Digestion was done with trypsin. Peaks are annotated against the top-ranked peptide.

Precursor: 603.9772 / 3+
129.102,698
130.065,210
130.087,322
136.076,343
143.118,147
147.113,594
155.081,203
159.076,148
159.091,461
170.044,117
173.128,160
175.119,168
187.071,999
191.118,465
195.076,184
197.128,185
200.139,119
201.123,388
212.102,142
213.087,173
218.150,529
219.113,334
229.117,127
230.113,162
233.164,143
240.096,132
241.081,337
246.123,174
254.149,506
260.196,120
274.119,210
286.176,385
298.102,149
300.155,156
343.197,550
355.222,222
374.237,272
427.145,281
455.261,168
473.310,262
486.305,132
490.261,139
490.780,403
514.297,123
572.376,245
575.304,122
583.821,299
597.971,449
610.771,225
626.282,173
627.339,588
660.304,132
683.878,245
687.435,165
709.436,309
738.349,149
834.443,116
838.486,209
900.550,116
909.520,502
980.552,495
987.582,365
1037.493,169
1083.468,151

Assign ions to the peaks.
y1 +K at 147.11, y2 +A at 218.15, y4 +GV at 374.24, y5 +V at 473.31, y6 +V at 572.38, y7 +H at 709.44, y7++ at 355.22, y8 +E at 838.49, y9 +A at 909.52, y9++ at 455.26, y10 +A at 980.55, y10++ at 490.78, y11++ +W at 583.82, y12++ +S at 627.34, y13++ +L at 683.88, y1-H2O at 129.10, y1-NH3 at 130.09, y2-H2O at 200.14, y2-NH3 at 201.12, y11-NH3++ at 575.30, b2-H2O at 240.10, b2-NH3 at 241.08, b3-NH3 at 298.10, b4-NH3 at 427.15, b6-H2O at 626.28, b10-H2O at 1083.47, b11-H2O++ at 610.77, b12-H2O++ at 660.30, b14-H2O++ at 738.35, a2 at 230.11, precursor-H2O+++ at 597.97, int EG-CO at 159.08, int EG at 187.07, int SW-CO at 246.12, int SW at 274.12, int GEL at 300.16, immonium W at 159.09

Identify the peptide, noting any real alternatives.
QEGELSWAAEHVVGVAK - very high, 99%

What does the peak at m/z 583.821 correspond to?
The peak at m/z 583.821 is the ion y11++, which here means the last 11 residues (WAAEHVVGVAK), charge 2+.

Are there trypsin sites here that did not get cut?
No site was missed.

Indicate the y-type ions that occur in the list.
y1, y2, y4, y5, y6, y7, y8, y9, y10, y11, y12 and y13.

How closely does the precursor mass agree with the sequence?
The error is +2.2 ppm, given a calculated m/z of 603.9758.